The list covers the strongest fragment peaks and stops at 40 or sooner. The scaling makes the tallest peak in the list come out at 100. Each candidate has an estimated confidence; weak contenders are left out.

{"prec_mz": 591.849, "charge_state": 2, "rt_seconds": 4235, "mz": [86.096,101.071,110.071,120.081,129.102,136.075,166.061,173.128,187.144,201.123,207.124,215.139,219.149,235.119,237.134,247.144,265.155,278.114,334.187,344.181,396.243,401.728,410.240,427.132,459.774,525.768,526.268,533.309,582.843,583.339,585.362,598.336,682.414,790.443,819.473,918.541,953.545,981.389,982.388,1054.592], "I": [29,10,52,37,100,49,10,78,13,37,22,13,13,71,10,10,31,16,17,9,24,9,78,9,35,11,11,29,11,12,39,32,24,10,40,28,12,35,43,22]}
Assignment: KTLELPHVFV, probability 0.99
PTMs: none
Theoretical neutral mass: 1181.6808 Da
Protein: Origin recognition complex subunit 5 (ORC5, O43913)
Location: 52-61
Observed mass: 1181.683 Da
Order taken from the database: L3-L5
Peak labels: 86.096: imm L/I, 110.071: imm H, 120.081: imm F, 187.144: internal-TL-CO, 207.124: internal-PH-CO, 215.139: internal-TL, 235.119: internal-PH, 237.134: internal-HV, 247.144: y2-H2O, 265.155: y2, 334.187: internal-PHV, 344.181: internal-TLE, 401.728: b7-NH3²⁺, 410.240: b7²⁺, 459.774: b8²⁺, 533.309: b9²⁺, 582.843: parent-H2O²⁺, 583.339: parent-NH3²⁺, 585.362: b5, 598.336: y5, 682.414: b6, 819.473: b7, 918.541: b8, 953.545: y8, 1054.592: y9

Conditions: In terms of species, the sample is from Homo sapiens. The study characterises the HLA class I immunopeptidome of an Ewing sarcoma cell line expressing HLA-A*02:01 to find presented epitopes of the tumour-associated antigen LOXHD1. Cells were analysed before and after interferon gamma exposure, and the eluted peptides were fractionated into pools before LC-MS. Experimental condition: run type: fraction series; strain: SK-N-MC expressing HLA-A*02:01; material: cells; health: Ewing sarcoma; treatment: interferon gamma; dose: 100 IU/mL; time: 24 h; extract: HLA class I peptides (bb7.2 immunoprecipitation); fraction: 9. Measurement was carried out with no protease digestion. Mass spectrometer: Orbitrap Fusion. Fragmentation method: HCD.